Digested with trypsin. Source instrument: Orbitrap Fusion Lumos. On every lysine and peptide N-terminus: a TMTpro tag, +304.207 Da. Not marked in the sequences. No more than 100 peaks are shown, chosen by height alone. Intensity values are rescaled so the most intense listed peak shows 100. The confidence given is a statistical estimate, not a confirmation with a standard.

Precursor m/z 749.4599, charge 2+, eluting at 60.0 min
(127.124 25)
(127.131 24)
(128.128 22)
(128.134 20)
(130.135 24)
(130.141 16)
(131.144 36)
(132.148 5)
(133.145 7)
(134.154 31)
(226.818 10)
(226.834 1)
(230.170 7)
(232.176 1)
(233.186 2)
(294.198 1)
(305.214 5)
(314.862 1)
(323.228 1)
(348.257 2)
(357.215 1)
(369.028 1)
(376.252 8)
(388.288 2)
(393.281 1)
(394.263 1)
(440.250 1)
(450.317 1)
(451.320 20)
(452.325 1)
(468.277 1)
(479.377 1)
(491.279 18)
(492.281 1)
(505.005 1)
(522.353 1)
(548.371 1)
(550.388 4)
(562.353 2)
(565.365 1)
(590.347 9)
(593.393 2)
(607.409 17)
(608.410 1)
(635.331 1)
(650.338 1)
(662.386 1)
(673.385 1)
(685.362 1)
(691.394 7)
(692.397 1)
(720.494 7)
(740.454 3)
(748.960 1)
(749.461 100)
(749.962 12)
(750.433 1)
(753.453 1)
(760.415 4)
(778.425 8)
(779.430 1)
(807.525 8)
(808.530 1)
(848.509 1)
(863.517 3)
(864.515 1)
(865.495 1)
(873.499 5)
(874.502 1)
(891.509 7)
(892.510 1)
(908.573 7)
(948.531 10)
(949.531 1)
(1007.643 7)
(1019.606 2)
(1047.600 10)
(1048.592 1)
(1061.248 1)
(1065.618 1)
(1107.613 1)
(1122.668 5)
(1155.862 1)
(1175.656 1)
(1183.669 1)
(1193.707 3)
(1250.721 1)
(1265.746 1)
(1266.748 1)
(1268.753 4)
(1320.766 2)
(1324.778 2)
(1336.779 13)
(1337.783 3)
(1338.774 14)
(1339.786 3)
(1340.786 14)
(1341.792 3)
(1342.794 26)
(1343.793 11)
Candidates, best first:
1. ADVTSLGVK | 0.99
PTMs: only the fixed ones | Calculated mass: 1496.9059 Da | Precursor error: -0.5 ppm | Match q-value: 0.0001 | Stretches of unproven order: none
Interpreted peaks:
* 127.124 = tag reporter
* 127.131 = tag reporter
* 128.128 = tag reporter
* 128.134 = tag reporter
* 130.135 = tag reporter
* 130.141 = tag reporter
* 131.144 = tag reporter
* 132.148 = tag reporter
* 133.145 = tag reporter
* 134.154 = tag reporter
* 305.214 = whole tag
* 348.257 = a1
* 357.215 = internal SLGV
* 376.252 = b1
* 451.320 = y1
* 452.325 = y1 iso1
* 491.279 = b2
* 492.281 = b2 iso1
* 550.388 = y2
* 562.353 = a3
* 590.347 = b3
* 607.409 = y3
* 608.410 = y3 iso1
* 673.385 = b4-H2O
* 691.394 = b4
* 692.397 = b4 iso1
* 720.494 = y4
* 740.454 = p-H2O++
* 749.461 = p++
* 749.962 = p++ iso1
* 750.433 = a5
* 760.415 = b5-H2O
* 778.425 = b5
* 779.430 = b5 iso1
* 807.525 = y5
* 808.530 = y5 iso1
* 863.517 = a6
* 864.515 = a6 iso1
* 873.499 = b6-H2O
* 874.502 = b6-H2O iso1
* 891.509 = b6
* 892.510 = b6 iso1
* 908.573 = y6
* 948.531 = b7
* 949.531 = b7 iso1
* 1007.643 = y7
* 1019.606 = a8
* 1047.600 = b8
* 1122.668 = y8